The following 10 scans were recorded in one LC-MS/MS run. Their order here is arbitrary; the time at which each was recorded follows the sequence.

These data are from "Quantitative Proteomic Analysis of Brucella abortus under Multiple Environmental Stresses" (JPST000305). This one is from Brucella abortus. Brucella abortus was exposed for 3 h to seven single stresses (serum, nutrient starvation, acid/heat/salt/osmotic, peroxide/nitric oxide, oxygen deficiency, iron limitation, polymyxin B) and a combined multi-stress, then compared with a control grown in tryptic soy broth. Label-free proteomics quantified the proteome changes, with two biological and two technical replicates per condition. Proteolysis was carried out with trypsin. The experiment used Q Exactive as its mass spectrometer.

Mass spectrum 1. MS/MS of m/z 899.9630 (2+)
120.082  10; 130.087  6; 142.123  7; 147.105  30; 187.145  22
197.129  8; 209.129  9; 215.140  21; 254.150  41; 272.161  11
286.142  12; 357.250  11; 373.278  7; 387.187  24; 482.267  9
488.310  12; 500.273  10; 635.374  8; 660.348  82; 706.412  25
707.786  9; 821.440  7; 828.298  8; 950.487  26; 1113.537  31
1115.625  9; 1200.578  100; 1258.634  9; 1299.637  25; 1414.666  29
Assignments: 373.278 (y3 +ILK), 488.310 (y4 +D), 635.374 (y5 +F), 706.412 (y6 +A), 821.440 (y7 +D), 950.487 (y8 +E), 1113.537 (y9 +Y), 1200.578 (y10 +S), 1299.637 (y11 +V), 1414.666 (y12 +D), 215.140 (b2 +LT), 272.161 (b3 +G), 500.273 (b5 +LD), 130.087 (y1-NH3), 197.129 (b2-H2O), 254.150 (b3-H2O), 482.267 (b5-H2O), 187.145 (a2), 286.142 (internal GLD), 387.187 (internal TGLD), 120.082 (Imm-F)
What it could be:
#1 LTGLDVSYEDAFDILK 0.99
Recorded at 74.2 min

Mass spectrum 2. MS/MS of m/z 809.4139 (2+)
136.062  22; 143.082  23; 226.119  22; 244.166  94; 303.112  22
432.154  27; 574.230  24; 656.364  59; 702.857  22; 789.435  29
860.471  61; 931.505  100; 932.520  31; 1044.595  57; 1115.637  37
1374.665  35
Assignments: 244.166 (y2 +PK), 789.435 (y7), 860.471 (y8 +A), 931.505 (y9 +A), 1044.595 (y10 +L), 1115.637 (y11 +A), 702.857 (y13++ +C[Carbamidomethyl]E), 143.082 (b2 +AA), 574.230 (b6), 1374.665 (b14), 303.112 (internal AAC[Carbamidomethyl]), 432.154 (internal AAC[Carbamidomethyl]E)
What it could be:
#1 AAAC[Carbamidomethyl]EALAAHLSAHPK 0.99
Recorded at 33.9 min

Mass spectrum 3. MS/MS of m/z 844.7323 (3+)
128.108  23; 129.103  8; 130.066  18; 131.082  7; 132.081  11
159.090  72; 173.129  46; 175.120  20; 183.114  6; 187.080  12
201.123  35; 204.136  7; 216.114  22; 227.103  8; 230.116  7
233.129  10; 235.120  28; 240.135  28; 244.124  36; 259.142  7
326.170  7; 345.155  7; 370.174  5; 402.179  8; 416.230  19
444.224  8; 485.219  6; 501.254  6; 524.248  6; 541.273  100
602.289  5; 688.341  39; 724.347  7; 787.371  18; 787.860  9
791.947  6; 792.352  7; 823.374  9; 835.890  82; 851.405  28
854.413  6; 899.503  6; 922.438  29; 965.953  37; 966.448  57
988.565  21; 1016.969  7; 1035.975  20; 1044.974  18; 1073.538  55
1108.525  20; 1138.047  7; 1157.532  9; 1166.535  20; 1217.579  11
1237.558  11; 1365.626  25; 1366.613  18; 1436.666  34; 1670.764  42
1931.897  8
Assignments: 175.120 (y1 +R), 541.273 (y5), 688.341 (y6 +F), 851.405 (y7 +Y), 922.438 (y8 +A), 1108.525 (y9 +W), 1237.558 (y10 +E), 1365.626 (y11 +Q), 1436.666 (y12 +A), 787.371 (y13++ +H), 1670.764 (y14 +P), 835.890 (y14++), 965.953 (y16++ +PY), 1166.535 (y20++), 201.123 (b2 +VT), 444.224 (b4 +GW), 501.254 (b5 +G), 602.289 (b6 +T), 1044.974 (b18++), 370.174 (y3-NH3), 524.248 (y5-NH3), 1157.532 (y20-H2O++), 183.114 (b2-H2O), 240.135 (b3-H2O), 1035.975 (b18-H2O++), 173.129 (a2), 416.230 (a4), 235.120 (internal PH), 345.155 (internal TGW), 402.179 (internal TGWG), 159.090 (Imm-W), 966.448 (y16++ 13C)
What it could be:
#1 VTGWGTPYPHAQEWAYFPGPDR 0.99
Recorded at 61.7 min

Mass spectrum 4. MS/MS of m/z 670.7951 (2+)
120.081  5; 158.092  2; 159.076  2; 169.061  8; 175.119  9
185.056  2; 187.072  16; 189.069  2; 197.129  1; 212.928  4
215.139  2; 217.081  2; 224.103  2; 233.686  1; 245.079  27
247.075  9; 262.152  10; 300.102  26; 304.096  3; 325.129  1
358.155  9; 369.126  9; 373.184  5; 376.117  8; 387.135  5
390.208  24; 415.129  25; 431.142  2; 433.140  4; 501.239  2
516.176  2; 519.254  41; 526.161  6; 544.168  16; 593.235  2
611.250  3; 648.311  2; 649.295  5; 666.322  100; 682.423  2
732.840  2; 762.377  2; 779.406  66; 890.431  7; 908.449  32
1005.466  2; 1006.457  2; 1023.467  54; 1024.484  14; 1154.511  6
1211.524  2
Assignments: 175.119 (y1 +R), 262.152 (y2 +S), 390.208 (y3 +Q), 519.254 (y4 +E), 666.322 (y5 +F), 779.406 (y6 +L), 908.449 (y7 +E), 1023.467 (y8 +D), 1154.511 (y9 +M), 187.072 (b2 +EG), 433.140 (b4 +MD), 158.092 (y1-NH3), 373.184 (y3-NH3), 501.239 (y4-H2O), 648.311 (y5-H2O), 649.295 (y5-NH3), 762.377 (y6-NH3), 890.431 (y7-H2O), 1005.466 (y8-H2O), 1006.457 (y8-NH3), 169.061 (b2-H2O), 300.102 (b3-H2O), 415.129 (b4-H2O), 544.168 (b5-H2O), 159.076 (a2), 189.069 (internal GM), 217.081 (internal DE-CO), 245.079 (internal DE), 247.075 (internal MD), 304.096 (internal GMD), 376.117 (internal MDE), 120.081 (Imm-F)
What it could be:
#1 EGMDELFEQSR 0.99
Recorded at 51.3 min

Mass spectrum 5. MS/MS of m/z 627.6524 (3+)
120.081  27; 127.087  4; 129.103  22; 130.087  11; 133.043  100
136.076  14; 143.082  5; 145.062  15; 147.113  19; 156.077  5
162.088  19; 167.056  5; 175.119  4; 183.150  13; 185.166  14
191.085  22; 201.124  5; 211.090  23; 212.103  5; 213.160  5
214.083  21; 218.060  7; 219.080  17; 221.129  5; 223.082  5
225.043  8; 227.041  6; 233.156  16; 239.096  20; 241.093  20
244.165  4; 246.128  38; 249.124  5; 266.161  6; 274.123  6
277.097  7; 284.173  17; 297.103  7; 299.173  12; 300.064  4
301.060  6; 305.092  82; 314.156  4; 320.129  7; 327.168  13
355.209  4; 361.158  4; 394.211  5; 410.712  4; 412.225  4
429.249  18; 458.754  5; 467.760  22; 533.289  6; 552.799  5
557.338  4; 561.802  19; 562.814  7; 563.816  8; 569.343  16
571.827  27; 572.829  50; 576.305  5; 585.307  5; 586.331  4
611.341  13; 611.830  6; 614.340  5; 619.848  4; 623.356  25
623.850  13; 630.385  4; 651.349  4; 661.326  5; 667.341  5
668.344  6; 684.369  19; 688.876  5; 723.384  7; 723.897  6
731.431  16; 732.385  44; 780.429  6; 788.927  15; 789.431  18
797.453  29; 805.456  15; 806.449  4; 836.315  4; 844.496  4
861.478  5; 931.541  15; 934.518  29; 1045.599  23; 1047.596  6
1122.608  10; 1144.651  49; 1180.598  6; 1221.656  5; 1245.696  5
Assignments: 147.113 (y1 +K), 284.173 (y2 +H), 355.209 (y3 +A), 569.343 (y5 +LT), 684.369 (y6 +D), 797.453 (y7 +L), 934.518 (y8 +H), 467.760 (y8++), 1047.596 (y9 +L), 1144.651 (y10 +P), 572.829 (y10++), 1245.696 (y11 +T), 623.356 (y11++), 688.876 (y12++ +M), 732.385 (y13++ +S), 788.927 (y14++ +I), 145.062 (b2 +SG), 305.092 (b3 +C[Carbamidomethyl]), 129.103 (y1-H2O), 130.087 (y1-NH3), 266.161 (y2-H2O), 667.341 (y6-NH3), 780.429 (y7-NH3), 458.754 (y8-H2O++), 723.384 (y13-H2O++), 277.097 (a3), 320.129 (internal SMT), 133.043 (Imm-C(cam)), 789.431 (y14++ 13C)
What it could be:
#1 SGC[Carbamidomethyl]ISMTPLHLDLTAHK 0.99
Recorded at 51.6 min

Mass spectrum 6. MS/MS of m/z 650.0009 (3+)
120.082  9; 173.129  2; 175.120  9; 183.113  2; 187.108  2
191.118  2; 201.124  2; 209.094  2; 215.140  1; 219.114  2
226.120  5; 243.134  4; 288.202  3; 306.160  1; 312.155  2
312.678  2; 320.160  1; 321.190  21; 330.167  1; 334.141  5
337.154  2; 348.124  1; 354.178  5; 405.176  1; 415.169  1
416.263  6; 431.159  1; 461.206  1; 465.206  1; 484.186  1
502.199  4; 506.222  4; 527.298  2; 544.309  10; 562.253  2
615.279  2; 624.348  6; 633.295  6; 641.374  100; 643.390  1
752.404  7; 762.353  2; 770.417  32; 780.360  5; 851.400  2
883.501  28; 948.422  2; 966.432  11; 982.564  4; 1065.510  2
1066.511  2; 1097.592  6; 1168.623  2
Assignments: 175.120 (y1 +R), 288.202 (y2 +I), 416.263 (y3 +Q), 641.374 (y5 +PQ), 321.190 (y5++), 770.417 (y6 +E), 883.501 (y7 +L), 982.564 (y8 +V), 1097.592 (y9 +D), 1168.623 (y10 +A), 201.124 (b2 +LS), 330.167 (b3 +E), 461.206 (b4 +M), 562.253 (b5 +T), 633.295 (b6 +A), 780.360 (b7 +F), 851.400 (b8 +A), 966.432 (b9 +D), 1065.510 (b10 +V), 527.298 (y4-NH3), 624.348 (y5-NH3), 312.678 (y5-NH3++), 752.404 (y6-H2O), 183.113 (b2-H2O), 312.155 (b3-H2O), 615.279 (b6-H2O), 762.353 (b7-H2O), 948.422 (b9-H2O), 173.129 (a2), 191.118 (internal AF-CO), 215.140 (internal LE-CO), 219.114 (internal AF), 226.120 (internal PQ), 243.134 (internal LE), 320.160 (internal TAF), 334.141 (internal FAD), 348.124 (internal SEM), 354.178 (internal PQQ), 405.176 (internal AFAD), 120.082 (Imm-F), 1066.511 (b10 13C)
What it could be:
#1 LSEMTAFADVLEPQQIR 0.99
Recorded at 69.6 min

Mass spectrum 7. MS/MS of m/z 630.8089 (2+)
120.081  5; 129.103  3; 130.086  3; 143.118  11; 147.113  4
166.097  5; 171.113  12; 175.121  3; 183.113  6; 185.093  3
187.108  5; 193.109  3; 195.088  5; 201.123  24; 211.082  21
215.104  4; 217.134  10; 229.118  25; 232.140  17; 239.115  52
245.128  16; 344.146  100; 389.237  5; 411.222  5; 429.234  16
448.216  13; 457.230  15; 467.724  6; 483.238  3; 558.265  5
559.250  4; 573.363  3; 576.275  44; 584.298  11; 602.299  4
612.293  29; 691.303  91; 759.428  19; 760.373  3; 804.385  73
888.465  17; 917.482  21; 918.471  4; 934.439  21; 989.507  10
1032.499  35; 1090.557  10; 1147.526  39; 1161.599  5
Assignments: 175.121 (y1 +R), 232.140 (y2 +G), 448.216 (y4 +SE), 576.275 (y5 +Q), 691.303 (y6 +D), 804.385 (y7 +I), 1032.499 (y9 +DL), 1147.526 (y10 +D), 229.118 (b2 +ID), 344.146 (b3 +D), 457.230 (b4 +L), 558.265 (y5-H2O), 559.250 (y5-NH3), 201.123 (a2), 429.234 (a4)
What it could be:
#1 IDDLIDQSEGR 0.99
Recorded at 39.1 min

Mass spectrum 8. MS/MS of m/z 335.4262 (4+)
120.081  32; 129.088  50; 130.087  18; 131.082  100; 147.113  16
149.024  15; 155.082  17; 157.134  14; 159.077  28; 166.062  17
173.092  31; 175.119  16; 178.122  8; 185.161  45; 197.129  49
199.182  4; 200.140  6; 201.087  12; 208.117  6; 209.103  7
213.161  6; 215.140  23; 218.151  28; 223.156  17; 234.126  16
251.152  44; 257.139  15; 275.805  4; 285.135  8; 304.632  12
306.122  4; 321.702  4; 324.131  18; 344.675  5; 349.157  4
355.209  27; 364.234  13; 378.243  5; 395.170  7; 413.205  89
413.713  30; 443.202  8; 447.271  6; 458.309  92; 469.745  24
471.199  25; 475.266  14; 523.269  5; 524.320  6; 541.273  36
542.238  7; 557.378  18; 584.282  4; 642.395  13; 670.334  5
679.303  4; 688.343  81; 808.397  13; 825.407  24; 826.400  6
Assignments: 147.113 (y1 +K), 218.151 (y2 +A), 355.209 (y3 +H), 541.273 (y5 +GE), 688.343 (y6 +F), 344.675 (y6++), 825.407 (y7 +H), 413.205 (y7++), 275.805 (y7+++), 469.745 (y8++ +L), 159.077 (b2 +SA), 130.087 (y1-NH3), 200.140 (y2-H2O), 670.334 (y6-H2O), 131.082 (a2), 173.092 (internal AE-CO), 201.087 (internal AE), 209.103 (internal HA), 223.156 (internal LH-CO), 251.152 (internal LH), 257.139 (internal HF-CO), 285.135 (internal HF), 306.122 (internal GEH-H2O), 324.131 (internal GEH), 364.234 (internal ILH), 395.170 (internal GEHA), 471.199 (internal HFGE), 120.081 (Imm-F)
What it could be:
#1 SAEILHFGEHAK 0.99
Recorded at 32.5 min

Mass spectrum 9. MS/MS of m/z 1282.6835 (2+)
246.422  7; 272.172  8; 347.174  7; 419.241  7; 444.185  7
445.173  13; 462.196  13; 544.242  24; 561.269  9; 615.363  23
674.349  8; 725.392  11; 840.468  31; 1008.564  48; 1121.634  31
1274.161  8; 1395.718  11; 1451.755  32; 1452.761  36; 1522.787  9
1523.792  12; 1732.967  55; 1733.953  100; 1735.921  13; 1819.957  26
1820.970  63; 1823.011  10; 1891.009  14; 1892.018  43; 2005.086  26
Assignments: 272.172 (y2 +PR), 419.241 (y3 +F), 615.363 (y5 +PV), 840.468 (y7 +PQ), 1008.564 (y9 +PA), 1121.634 (y10 +L), 1451.755 (y14), 1522.787 (y15 +A), 1732.967 (y17 +PL), 1819.957 (y18 +S), 1891.009 (y19 +A), 347.174 (b3 +QFA), 462.196 (b4 +D), 561.269 (b5 +V), 674.349 (b6 +L), 444.185 (b4-H2O), 445.173 (b4-NH3), 544.242 (b5-NH3), 1274.161 (prec-NH3++), 1452.761 (y14 13C), 1523.792 (y15 13C)
What it could be:
#1 QFADVLASPLAGGTDLPAPQPVFPR 0.99
Recorded at 71.5 min

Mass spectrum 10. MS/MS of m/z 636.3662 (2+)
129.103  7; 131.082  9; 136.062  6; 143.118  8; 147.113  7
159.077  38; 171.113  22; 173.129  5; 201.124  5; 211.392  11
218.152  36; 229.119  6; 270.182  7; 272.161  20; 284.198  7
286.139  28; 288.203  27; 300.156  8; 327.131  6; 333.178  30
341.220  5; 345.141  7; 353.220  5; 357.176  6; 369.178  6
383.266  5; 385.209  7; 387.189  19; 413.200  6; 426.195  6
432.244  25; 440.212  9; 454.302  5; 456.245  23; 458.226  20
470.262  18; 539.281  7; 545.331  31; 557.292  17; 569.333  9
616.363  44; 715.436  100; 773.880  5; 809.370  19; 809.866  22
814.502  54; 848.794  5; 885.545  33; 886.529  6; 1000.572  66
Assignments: 147.113 (y1 +K), 218.152 (y2 +A), 333.178 (y3 +D), 432.244 (y4 +V), 545.331 (y5 +L), 616.363 (y6 +A), 715.436 (y7 +V), 814.502 (y8 +V), 885.545 (y9 +A), 1000.572 (y10 +D), 159.077 (b2 +TG), 272.161 (b3 +L), 387.189 (b4 +D), 458.226 (b5 +A), 557.292 (b6 +V), 129.103 (y1-H2O), 201.124 (y2-NH3), 369.178 (b4-H2O), 440.212 (b5-H2O), 539.281 (b6-H2O), 131.082 (a2), 143.118 (internal GL-CO), 171.113 (internal GL), 229.119 (internal LD), 270.182 (internal AVV), 284.198 (internal VAL), 286.139 (internal GLD), 300.156 (internal LDA), 341.220 (internal AVVA), 357.176 (internal GLDA), 383.266 (internal VVAL), 385.209 (internal DAVV)
What it could be:
#1 TGLDAVVALVDAK 0.99
Recorded at 68.0 min